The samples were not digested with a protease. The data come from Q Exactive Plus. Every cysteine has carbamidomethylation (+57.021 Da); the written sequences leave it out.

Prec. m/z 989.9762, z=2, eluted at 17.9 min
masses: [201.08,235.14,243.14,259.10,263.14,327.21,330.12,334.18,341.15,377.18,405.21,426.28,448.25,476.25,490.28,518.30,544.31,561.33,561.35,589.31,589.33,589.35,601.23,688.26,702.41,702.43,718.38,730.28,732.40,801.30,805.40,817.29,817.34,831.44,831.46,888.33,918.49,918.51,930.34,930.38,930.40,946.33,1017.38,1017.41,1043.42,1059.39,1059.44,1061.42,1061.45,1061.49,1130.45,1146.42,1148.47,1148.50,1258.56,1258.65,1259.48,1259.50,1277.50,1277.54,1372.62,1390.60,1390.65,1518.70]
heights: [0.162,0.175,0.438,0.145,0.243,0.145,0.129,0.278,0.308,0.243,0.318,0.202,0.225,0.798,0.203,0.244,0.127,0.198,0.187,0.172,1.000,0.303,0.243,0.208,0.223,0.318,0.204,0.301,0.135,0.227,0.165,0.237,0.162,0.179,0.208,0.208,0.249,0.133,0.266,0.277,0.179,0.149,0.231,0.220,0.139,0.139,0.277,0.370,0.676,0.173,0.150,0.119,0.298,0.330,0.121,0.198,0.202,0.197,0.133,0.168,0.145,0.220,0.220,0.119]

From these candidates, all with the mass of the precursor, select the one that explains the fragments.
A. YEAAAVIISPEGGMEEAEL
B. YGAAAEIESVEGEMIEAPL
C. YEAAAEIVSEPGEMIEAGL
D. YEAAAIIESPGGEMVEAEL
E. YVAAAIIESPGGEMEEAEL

Answer: E
Matches among the b and y ions: 7 for A, 1 for B, 0 for C, 2 for D and 14 for E.

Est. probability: 0.99
Peak assignments: 201.08 internal EA; 235.14 a2; 243.14 y2-H2O; 263.14 b2; 327.21 internal AAAI; 334.18 b3; 341.15 internal PGGE; 405.21 b4; 448.25 a5; 476.25 b5; 589.33 b6; 601.23 internal PGGEME; 702.41 b7; 831.46 b8; 918.49 b9; 1043.42 y10-H2O; 1061.45 y10; 1130.45 y11-H2O; 1148.47 y11; 1258.65 b13; 1259.50 y12-H2O; 1277.54 y12; 1372.62 y13-H2O; 1390.60 y13; 1518.70 b15